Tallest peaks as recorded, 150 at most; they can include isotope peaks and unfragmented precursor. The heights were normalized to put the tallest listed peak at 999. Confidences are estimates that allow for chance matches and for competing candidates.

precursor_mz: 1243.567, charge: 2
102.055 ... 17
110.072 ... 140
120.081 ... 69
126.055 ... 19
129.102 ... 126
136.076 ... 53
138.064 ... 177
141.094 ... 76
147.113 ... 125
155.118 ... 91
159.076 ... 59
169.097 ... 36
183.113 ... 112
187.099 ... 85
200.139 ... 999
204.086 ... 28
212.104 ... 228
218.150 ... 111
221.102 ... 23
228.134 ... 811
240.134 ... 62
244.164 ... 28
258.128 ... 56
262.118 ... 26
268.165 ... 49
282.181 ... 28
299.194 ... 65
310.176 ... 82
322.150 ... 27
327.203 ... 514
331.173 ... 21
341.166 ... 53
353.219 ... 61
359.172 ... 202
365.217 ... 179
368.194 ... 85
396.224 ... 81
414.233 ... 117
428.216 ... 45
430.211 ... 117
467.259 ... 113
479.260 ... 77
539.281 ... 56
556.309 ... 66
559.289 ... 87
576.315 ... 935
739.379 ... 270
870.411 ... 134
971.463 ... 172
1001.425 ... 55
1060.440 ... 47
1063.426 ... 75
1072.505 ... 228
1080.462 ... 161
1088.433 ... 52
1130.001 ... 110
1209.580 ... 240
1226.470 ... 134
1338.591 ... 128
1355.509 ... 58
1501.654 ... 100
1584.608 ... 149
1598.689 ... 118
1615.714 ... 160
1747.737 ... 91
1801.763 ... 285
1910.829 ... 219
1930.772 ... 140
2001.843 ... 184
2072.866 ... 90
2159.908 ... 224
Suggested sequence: NLVSAAEGENYEHTTMYPNFAK, probability 0.99
Modifications: none
Theoretical neutral mass: 2485.1220 Da
Intensity explained: 82%
Bonds covered: 19 of 21
Measured neutral mass: 2485.119 Da
Order not shown by the fragments: N1-L2, G8-E9
Peak assignments: 147.113 -> y1 | 218.150 -> y2 | 365.217 -> y3 | 479.260 -> y4 | 576.315 -> y5 | 739.379 -> y6 | 870.411 -> y7 | 971.463 -> y8 | 1072.505 -> y9 | 1209.580 -> y10 | 1338.591 -> y11 | 1501.654 -> y12 | 1615.714 -> y13 | 1801.763 -> y15 | 2001.843 -> y17 | 1001.425 -> y17²⁺ | 2072.866 -> y18 | 2159.908 -> y19 | 1080.462 -> y19²⁺ | 1130.001 -> y20²⁺ | 228.134 -> b2 | 327.203 -> b3 | 414.233 -> b4 | 556.309 -> b6 | 1747.737 -> b16 | 1910.829 -> b17 | 129.102 -> y1-H2O | 559.289 -> y5-NH3 | 310.176 -> b3-NH3 | 396.224 -> b4-H2O | 467.259 -> b5-H2O | 539.281 -> b6-NH3 | 1598.689 -> b15-H2O | 200.139 -> a2 | 159.076 -> int SA | 212.104 -> int PN | 262.118 -> int NF | 359.172 -> int PNF | 430.211 -> int PNFA | 102.055 -> immonium E | 110.072 -> immonium H | 120.081 -> immonium F | 136.076 -> immonium Y

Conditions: Sample organism: Campylobacter jejuni subsp. jejuni 81116. Proteolysis was carried out with trypsin. Data were collected on Q Exactive.